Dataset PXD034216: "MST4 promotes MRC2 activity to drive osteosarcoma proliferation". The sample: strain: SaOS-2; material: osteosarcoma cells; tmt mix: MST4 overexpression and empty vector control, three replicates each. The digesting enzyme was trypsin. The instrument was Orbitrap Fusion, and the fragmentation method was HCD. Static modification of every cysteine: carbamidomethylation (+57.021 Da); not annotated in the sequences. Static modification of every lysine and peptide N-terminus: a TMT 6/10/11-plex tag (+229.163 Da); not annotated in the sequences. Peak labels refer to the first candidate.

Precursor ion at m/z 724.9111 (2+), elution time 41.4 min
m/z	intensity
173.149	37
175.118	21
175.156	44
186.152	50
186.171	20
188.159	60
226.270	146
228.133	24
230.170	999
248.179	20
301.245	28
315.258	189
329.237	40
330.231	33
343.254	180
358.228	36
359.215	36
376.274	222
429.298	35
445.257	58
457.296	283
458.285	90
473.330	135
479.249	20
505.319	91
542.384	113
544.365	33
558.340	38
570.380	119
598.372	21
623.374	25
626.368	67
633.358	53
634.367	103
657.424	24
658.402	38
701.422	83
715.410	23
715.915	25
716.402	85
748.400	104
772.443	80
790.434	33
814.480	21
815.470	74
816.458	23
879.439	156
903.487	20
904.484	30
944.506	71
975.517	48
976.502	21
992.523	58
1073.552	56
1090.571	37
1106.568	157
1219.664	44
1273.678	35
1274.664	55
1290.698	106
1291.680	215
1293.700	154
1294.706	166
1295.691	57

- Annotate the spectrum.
  y1 = 376.274 | y2 = 505.319 | y3 = 634.367 | y4 = 748.400 | y5 = 879.439 | y6 = 992.523 | y7 = 1106.568 | b1 = 343.254 | b2 = 457.296 | b3 = 570.380 | b4 = 701.422 | b5 = 815.470 | b6 = 944.506 | b7 = 1073.552 | y6-NH3 = 975.517 | a1 = 315.258 | a2 = 429.298 | a3 = 542.384 | p-H2O++ = 715.915 | p-NH3++ = 716.402 | internal NI = 228.133 | tag ion = 230.170

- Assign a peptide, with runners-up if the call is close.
  INIMNEEK
Match confidence: very high

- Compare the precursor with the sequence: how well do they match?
  The computed m/z is 724.9128; the error is therefore -2.3 ppm.